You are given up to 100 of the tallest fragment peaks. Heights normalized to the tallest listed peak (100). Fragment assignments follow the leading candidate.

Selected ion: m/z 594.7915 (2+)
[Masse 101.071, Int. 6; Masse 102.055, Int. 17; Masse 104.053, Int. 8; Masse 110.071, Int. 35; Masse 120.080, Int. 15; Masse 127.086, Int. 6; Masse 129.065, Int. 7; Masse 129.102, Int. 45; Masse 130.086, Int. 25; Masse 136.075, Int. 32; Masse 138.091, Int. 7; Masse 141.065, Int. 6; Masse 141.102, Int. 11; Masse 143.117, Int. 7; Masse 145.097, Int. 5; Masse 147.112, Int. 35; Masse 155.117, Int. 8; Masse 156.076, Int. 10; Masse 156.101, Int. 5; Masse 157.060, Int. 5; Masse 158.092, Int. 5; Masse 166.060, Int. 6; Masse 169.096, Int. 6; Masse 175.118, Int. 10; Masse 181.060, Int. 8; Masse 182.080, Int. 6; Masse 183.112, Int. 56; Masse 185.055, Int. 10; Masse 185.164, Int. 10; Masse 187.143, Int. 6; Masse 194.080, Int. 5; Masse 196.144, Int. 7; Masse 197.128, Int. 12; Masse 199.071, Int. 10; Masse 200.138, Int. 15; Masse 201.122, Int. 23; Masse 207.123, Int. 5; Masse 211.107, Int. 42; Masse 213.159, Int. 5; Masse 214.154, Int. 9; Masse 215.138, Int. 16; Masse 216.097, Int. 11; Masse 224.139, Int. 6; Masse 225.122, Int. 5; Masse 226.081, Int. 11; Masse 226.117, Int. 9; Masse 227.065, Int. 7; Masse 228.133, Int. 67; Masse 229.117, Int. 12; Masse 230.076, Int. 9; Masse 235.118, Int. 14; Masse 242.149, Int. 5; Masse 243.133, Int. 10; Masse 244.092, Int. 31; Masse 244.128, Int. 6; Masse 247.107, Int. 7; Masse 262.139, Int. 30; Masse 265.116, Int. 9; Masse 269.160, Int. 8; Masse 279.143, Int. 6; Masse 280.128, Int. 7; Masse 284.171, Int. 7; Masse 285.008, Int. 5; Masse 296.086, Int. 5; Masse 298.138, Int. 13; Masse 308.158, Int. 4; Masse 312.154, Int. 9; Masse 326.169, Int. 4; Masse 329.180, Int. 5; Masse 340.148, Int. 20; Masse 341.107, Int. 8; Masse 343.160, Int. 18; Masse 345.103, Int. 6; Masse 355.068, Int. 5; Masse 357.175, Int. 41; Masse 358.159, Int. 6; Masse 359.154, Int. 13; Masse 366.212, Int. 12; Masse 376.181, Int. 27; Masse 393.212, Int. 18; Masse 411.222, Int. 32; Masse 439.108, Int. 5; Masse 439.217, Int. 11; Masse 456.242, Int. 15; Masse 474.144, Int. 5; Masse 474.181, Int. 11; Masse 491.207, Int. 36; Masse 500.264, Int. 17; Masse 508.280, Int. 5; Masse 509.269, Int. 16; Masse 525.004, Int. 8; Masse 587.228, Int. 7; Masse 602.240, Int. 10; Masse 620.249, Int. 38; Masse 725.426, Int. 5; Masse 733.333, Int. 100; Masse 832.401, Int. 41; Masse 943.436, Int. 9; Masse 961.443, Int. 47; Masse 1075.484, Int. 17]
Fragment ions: y1 147.11, y2 262.14, y3 376.18, y4 491.21, y5 620.25, y6 733.33, y7 832.40, y8 961.44, y9 1075.48, b2 228.13, b3 357.18, b4 456.24, y1-18 129.10, y1-17 130.09, y2-18 244.13, y3-17 359.15, y4-17 474.18, y5-18 602.24, y8-18 943.44, b2-17 211.11, b3-17 340.15, b4-17 439.22, a2 200.14, a3 329.18, internal-VL-28 185.16, internal-EV-28 201.12, internal-VL 213.16, internal-LE-28 215.14, internal-NE-28 216.10, internal-LE-18 225.12, internal-NE-18 226.08, internal-EV 229.12, internal-DN 230.08, internal-LE 243.13, internal-NE 244.09, internal-NEV 343.16, internal-DND 345.10, internal-LED 358.16, internal-EDND 474.14, imm(E) 102.06
Ranking:
1. LNEVLEDNDK (prob. 0.99)
Modifications: none
Elemental formula: C49H81N13O21
Precursor mass error: +1.2 ppm
Explained intensity: 60%

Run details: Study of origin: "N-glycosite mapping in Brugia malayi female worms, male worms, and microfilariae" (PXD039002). Sample organism: Brugia malayi. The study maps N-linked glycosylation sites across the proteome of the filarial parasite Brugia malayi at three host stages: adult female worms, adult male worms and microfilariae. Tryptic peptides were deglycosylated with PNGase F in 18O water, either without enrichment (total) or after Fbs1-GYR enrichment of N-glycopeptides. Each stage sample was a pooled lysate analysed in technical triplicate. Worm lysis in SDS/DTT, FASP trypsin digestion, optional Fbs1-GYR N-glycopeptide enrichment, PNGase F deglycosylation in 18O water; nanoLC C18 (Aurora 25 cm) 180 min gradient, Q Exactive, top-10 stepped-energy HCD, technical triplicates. The sample: material: microfilariae; time: microfilariae; treatment: PNGase F deglycosylation in 18O water; extract: total tryptic peptides (no enrichment). The proteins underwent trypsin digestion. The instrument in this experiment was Q Exactive; ions were fragmented by HCD.